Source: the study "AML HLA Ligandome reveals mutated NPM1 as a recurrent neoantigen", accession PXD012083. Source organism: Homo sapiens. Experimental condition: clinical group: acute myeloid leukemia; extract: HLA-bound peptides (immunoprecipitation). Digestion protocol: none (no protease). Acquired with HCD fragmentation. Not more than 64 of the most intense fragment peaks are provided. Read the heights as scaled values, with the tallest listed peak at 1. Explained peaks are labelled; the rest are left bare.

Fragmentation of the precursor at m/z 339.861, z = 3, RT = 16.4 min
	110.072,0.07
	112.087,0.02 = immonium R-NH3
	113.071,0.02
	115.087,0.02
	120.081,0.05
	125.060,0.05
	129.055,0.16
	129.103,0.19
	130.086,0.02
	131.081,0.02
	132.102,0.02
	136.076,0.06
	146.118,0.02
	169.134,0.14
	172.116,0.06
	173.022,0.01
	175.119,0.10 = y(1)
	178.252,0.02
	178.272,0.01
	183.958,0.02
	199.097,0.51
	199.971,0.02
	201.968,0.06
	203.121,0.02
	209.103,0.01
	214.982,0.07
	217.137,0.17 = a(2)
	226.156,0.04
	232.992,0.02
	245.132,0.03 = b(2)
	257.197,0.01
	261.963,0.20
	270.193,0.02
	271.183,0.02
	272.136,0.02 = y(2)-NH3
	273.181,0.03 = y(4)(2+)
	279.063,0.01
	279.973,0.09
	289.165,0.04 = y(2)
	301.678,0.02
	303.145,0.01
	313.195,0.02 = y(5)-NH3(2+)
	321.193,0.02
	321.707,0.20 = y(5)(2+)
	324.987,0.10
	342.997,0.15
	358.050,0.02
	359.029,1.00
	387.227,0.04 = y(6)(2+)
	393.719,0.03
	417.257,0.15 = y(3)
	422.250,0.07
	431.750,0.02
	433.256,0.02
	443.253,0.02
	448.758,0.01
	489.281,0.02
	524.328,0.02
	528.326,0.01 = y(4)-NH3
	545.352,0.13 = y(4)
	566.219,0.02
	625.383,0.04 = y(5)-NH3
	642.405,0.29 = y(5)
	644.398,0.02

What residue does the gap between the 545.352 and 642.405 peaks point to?
The separation is 97.053, consistent with proline (P) at residue mass 97.053.

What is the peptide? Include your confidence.
1. MLMPKKNR, probability 0.99

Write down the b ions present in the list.
b2.

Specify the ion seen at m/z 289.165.
The signal at m/z 289.165 corresponds to y(2), namely the last 2 residues (NR), charge 1+.